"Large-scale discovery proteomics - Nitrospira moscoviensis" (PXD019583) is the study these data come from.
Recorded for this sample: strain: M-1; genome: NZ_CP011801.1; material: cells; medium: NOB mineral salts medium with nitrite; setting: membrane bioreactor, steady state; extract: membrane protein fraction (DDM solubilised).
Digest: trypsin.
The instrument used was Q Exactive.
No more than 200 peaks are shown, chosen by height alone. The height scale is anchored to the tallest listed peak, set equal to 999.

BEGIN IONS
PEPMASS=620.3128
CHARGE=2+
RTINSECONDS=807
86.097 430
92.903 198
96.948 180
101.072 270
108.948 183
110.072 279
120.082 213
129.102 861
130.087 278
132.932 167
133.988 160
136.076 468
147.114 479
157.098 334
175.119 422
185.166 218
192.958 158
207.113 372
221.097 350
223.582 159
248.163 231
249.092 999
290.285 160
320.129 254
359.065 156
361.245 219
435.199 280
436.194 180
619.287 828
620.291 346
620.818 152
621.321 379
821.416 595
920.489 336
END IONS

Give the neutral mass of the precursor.
Taking the proton mass 1.00728 off the m/z and then multiplying by 2 gives 1238.611 Da.

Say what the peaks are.
y1 +K = 147.114, y2 +T = 248.163, y3 +L = 361.245, y7 = 821.416, y8 +V = 920.489, b2 +M[+15.9949]T = 249.092, b3 +A = 320.129, y1-H2O = 129.102, y1-NH3 = 130.087, a2 = 221.097, immonium L/I = 86.097

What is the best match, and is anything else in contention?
{"M[+15.9949]TAVTTEELTK": "99%"}

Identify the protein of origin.
Large ribosomal subunit protein uL2 (rplB, A0A0K2GAK5), residues 16 to 26.

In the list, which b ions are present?
b2 and b3.